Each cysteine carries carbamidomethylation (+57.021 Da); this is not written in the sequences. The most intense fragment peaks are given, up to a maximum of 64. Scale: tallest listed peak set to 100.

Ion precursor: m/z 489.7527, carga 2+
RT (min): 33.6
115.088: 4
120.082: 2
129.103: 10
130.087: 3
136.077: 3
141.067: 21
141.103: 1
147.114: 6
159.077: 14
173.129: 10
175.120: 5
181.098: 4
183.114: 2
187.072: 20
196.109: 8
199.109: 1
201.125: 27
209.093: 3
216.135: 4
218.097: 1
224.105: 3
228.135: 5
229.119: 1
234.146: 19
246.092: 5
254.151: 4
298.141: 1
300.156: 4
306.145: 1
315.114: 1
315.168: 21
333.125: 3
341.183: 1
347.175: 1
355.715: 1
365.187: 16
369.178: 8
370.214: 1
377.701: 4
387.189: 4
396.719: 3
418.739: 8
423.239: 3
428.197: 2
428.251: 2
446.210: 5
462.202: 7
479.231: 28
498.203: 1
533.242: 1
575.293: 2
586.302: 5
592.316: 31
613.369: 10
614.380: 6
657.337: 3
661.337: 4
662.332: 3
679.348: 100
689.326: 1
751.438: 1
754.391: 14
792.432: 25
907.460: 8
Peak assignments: 147.114 is y1 +K, 234.146 is y2 +S, 365.187 is y3 +M, 479.231 is y4 +N, 592.316 is y5 +I, 679.348 is y6 +S, 792.432 is y7 +I, 396.719 is y7++, 907.460 is y8 +D, 187.072 is b2 +AD, 300.156 is b3 +I, 387.189 is b4 +S, 129.103 is y1-H2O, 130.087 is y1-NH3, 216.135 is y2-H2O, 347.175 is y3-H2O, 462.202 is y4-NH3, 575.293 is y5-NH3, 661.337 is y6-H2O, 369.178 is b4-H2O, 159.077 is a2, 173.129 is internal-IS-CO, 183.114 is internal-IS-H2O, 201.125 is internal-IS, 218.097 is internal-NM-CO, 228.135 is internal-IN, 229.119 is internal-DI, 246.092 is internal-NM, 315.114 is internal-NMS-H2O, 315.168 is internal-SIN, 333.125 is internal-NMS, 428.251 is internal-ISIN, 446.210 is internal-SINM
Candidate peptides:
#1 ADISINMSK - 99%
Molecular formula: C40H71N11O15S
Theoretical neutral mass: 977.4852 Da
Precursor mass error: +5.8 ppm
Share of listed intensity explained: 75%
Bonds covered: 8 of 8
Source protein: Ectodysplasin-A (EDA, Q92838)
Location: 367-375
Residues whose order the peaks leave open: none

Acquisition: Taxon: Homo sapiens. These are HCD spectra.